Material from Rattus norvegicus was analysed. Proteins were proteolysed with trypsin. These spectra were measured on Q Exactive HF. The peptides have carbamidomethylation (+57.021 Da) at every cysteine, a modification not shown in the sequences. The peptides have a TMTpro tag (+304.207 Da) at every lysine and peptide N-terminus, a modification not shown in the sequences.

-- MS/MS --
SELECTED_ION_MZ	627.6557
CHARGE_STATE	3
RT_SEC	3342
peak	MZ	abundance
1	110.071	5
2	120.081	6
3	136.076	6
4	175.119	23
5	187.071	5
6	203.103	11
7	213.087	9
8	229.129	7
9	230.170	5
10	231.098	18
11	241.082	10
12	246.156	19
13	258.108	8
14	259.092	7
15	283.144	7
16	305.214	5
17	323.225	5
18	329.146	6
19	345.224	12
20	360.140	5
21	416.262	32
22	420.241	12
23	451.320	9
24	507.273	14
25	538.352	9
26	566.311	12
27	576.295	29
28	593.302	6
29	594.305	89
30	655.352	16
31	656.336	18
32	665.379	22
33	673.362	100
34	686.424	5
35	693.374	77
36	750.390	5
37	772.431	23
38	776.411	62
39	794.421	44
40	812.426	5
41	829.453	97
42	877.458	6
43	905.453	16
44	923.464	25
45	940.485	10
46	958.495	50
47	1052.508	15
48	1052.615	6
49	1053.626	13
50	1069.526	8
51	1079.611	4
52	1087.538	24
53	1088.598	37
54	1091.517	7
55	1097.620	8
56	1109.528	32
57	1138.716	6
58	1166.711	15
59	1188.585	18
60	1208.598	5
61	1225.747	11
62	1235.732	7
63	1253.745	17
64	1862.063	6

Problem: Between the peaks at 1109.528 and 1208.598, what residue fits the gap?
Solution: Measured gap 99.070 versus residue mass 99.068: a match to valine (V).

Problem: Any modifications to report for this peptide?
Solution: No, nothing to report.

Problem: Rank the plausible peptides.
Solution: DSSVTEEGVQEAVAR
Conf.: near certain
Other possibilities: -

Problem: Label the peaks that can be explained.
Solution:
- 175.12: y1
- 187.07: int. EG
- 203.10: int. TE-CO
- 213.09: int. TE-H2O
- 229.13: y2-NH3
- 231.10: int. TE
- 241.08: int. EE-H2O
- 246.16: y2
- 258.11: int. QE
- 259.09: int. EE
- 305.21: cleaved tag
- 329.15: int. QEA
- 345.22: y3
- 360.14: int. TEE
- 416.26: y4
- 420.24: b1
- 507.27: b2
- 566.31: a3
- 576.30: b3-H2O
- 594.31: b3
- 655.35: y6-H2O
- 656.34: y6-NH3
- 665.38: a4
- 673.36: y6
- 693.37: b4
- 772.43: y7
- 776.41: b5-H2O
- 794.42: b5
- 812.43: y8-NH3
- 829.45: y8
- 905.45: b6-H2O
- 923.46: b6
- 940.49: y9-H2O
- 958.50: y9
- 1052.51: b7
- 1069.53: y10-H2O
- 1087.54: y10
- 1091.52: b8-H2O
- 1109.53: b8
- 1188.59: y11
- 1208.60: b9

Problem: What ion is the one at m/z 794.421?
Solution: The annotation at m/z 794.421 is b5, which stands for the first 5 residues (DSSVT), charge 1+.

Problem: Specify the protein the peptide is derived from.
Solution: Malonyl-CoA-acyl carrier protein transacylase (Mcat, D3ZPF2), residues 39 to 53.

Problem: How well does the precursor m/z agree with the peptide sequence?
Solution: m/z (calc) = 627.6555; error = +0.3 ppm.

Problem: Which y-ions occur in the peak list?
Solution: y1, y2, y3, y4, y6, y7, y8, y9, y10 and y11.